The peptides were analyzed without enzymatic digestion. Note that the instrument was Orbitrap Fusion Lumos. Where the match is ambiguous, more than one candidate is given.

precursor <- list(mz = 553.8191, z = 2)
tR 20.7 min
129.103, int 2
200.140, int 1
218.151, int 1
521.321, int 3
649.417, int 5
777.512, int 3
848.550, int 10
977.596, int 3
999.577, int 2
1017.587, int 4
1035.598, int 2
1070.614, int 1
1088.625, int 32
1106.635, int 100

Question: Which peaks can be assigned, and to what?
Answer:
218.151,y2
521.321,y4
649.417,y5
777.512,y6
848.550,y7
977.596,y8
1017.587,b8
200.140,y2-H2O
999.577,b8-H2O
1106.635,prec

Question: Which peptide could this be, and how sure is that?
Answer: EEAKKFRKA
Posterior probability: 99%

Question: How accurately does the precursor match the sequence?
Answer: That is an error of -0.7 ppm, since the calculated m/z is 553.8195.